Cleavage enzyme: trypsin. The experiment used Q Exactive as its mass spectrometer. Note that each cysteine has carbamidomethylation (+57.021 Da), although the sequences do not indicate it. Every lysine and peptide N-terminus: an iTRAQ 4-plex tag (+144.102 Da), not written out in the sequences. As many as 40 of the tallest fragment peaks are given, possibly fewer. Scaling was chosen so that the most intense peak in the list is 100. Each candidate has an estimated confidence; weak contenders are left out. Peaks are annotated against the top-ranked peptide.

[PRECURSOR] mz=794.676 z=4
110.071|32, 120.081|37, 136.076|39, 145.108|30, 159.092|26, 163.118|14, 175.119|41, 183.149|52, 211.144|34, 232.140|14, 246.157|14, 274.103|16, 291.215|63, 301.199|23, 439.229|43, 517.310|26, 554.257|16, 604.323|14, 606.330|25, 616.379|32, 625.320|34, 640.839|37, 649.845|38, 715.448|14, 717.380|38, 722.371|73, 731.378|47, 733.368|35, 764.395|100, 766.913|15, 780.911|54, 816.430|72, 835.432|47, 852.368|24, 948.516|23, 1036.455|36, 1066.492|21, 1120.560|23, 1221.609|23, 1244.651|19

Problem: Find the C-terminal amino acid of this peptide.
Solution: Arginine [R].

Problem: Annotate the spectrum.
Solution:
y1 +R 175.119
y3 +TY 439.229
y4 +D 554.257
y6 +PI 764.395
y7 +A 835.432
y8 +L 948.516
y10 +GD 1120.560
y11 +T 1221.609
b1 +T 246.157
b4 +TGL 517.310
b5 +V 616.379
b6 +V 715.448
b12^2 606.330
b13^2 +S 649.845
b14^2 +Y 731.378
b15^2 +V 780.911
b16^2 +A 816.430
b13-18^2 640.839
b14-18^2 722.371
PI-28 internal 183.149
PI internal 211.144
TGD internal 274.103
imm(H) 110.071
imm(Y) 136.076
tag ion 145.108

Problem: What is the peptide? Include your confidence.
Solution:
* TTGLVVGSGHGTSYVAPIITGDLAPIDTYR (99%)

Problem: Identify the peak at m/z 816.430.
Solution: Ion b16^2 is the peak at m/z 816.430: the first 16 residues (TTGLVVGSGHGTSYVA), charge 2+.

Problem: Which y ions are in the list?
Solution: y1, y3, y4, y6, y7, y8, y10 and y11.

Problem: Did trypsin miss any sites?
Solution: Missed sites: 0.